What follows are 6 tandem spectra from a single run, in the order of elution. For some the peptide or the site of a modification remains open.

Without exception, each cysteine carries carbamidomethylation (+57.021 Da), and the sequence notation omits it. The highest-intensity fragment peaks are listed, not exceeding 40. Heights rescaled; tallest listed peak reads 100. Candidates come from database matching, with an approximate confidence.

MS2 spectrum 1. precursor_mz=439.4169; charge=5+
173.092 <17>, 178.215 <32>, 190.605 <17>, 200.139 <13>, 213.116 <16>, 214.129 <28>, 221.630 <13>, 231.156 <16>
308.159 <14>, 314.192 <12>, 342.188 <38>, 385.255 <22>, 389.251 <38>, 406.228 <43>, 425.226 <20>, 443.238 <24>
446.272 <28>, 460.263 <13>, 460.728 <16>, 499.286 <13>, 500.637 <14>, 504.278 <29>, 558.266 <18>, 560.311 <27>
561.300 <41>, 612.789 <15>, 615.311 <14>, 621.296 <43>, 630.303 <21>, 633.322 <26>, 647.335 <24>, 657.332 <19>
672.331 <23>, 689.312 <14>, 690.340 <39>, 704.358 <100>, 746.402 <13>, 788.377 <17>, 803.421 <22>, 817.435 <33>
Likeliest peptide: RGQTCVVHYTGMLEDGK[+114.0429]K
Confidence in the match: 85%
Runners-up: RGQTCVVHYTGMLEDGKK[+114.0429] (15%)
Modified residues: a diglycine remnant of ubiquitin on K17
Molecular formula: C91H149N29O30S2
Observed mass: 2192.048 Da
Peak assignments for the leading candidate: b4-H2O^2+ at 213.12 | b2 at 214.13 | a3 at 314.19 | b3 at 342.19 | y2 at 389.25 | b4-H2O at 425.23 | b4 at 443.24 | y3 at 446.27 | b8-H2O^2+ at 460.73 | y4 at 561.30 | b11-H2O^2+ at 621.30 | b11^2+ at 630.30 | y5-H2O at 672.33 | y5 at 690.34 | y6 at 803.42

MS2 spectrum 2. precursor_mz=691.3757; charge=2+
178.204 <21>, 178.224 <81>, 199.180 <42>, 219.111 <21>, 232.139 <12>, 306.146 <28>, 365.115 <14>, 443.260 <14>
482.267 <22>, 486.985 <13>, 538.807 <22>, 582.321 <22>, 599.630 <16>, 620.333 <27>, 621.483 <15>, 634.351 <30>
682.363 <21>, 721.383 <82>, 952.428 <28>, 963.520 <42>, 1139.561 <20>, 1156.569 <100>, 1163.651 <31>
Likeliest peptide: AFSLK[+114.0429]TSTSAVR
Confidence in the match: 90%
Modified residues: a diglycine remnant of ubiquitin on K5
Molecular formula: C59H100N18O20
Observed mass: 1380.737 Da
Peak assignments: b2 at 219.11 | b3 at 306.15 | internal SLK[+114.0429] at 443.26 | y8^2+ at 482.27 | y9^2+ at 538.81 | y10^2+ at 582.32 | y6 at 620.33 | precursor-H2O^2+ at 682.36 | y7 at 721.38 | y8 at 963.52 | y10 at 1163.65

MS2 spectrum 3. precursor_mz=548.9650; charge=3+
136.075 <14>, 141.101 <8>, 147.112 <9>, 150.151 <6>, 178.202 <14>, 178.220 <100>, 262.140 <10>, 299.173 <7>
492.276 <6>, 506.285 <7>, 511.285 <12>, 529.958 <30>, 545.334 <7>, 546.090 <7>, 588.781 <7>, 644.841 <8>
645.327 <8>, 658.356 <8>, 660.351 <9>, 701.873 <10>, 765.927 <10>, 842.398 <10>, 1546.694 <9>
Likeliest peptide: K[+114.0429]SVEEGKIDGIIDK
Confidence in the match: 85%
Modified residues: a diglycine remnant of ubiquitin on K1
Molecular formula: C70H121N19O26
Observed mass: 1643.873 Da
Peak assignments: y1 at 147.11 | y2 at 262.14 | y5 at 545.33 | y12^2+ at 658.36 | y6 at 660.35 | y13^2+ at 701.87

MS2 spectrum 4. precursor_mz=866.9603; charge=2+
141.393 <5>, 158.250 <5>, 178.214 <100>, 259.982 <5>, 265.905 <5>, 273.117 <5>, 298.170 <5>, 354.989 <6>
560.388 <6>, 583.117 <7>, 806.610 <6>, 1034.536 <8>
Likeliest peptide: GSQALK[+114.0429]FFNTHQLK
Confidence in the match: 60%
Observed mass: 1731.906 Da
Peak assignments: b3 at 273.12 | y8 at 1034.54

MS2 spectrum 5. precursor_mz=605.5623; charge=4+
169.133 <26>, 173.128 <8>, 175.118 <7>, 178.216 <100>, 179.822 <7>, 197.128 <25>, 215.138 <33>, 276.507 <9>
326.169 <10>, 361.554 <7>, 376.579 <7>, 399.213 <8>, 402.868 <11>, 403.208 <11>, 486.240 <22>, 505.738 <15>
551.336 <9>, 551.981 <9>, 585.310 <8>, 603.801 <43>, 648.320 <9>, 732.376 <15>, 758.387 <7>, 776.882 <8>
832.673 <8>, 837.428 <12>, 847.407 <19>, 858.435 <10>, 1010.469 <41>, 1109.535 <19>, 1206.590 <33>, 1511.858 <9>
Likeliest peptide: EITEGK[+114.0429]TVQIPVYDFVSHSR
Confidence in the match: 90%
Modified residues: a diglycine remnant of ubiquitin on K6
Molecular formula: C107H167N29O35
Observed mass: 2418.220 Da
Peak assignments: internal PV-CO at 169.13 | y1 at 175.12 | internal PV at 197.13 | a2 at 215.14 | b3-H2O at 326.17 | y3 at 399.21 | y10^3+ at 402.87 | y4 at 486.24 | y8^2+ at 505.74 | y5 at 585.31 | y10^2+ at 603.80 | y6 at 732.38 | y7 at 847.41 | y8 at 1010.47 | y9 at 1109.54 | y10 at 1206.59

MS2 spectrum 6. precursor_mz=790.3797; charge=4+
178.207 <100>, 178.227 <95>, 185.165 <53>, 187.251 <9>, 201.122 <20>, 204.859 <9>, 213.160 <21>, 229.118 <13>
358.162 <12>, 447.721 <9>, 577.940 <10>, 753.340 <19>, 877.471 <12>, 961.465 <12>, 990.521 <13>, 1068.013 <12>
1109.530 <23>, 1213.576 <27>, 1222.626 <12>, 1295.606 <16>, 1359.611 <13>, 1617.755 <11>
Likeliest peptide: LVVEEYYEVLDHCSSILNK[+114.0429]YDDNVK
Confidence in the match: 90%
Modified residues: a diglycine remnant of ubiquitin on K19
Molecular formula: C139H212N34O48S
Observed mass: 3157.490 Da
Peak assignments: a2 at 185.17 | b2 at 213.16 | internal VEE at 358.16 | y6 at 753.34 | y8 at 1109.53 | y19^2+ at 1213.58 | y9 at 1222.63 | y21^2+ at 1359.61

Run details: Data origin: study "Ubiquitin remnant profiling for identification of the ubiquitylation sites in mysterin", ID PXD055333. Organism of origin: Homo sapiens. Sample details: strain: HEK293T; material: cells; genotype: mysterin ATPase mutant (K2426A/K2775A) overexpression; extract: K-ε-GG ubiquitin remnant peptide enrichment. Peptides were generated by digestion with trypsin. Instrument: Orbitrap Fusion Lumos (fragmentation by HCD).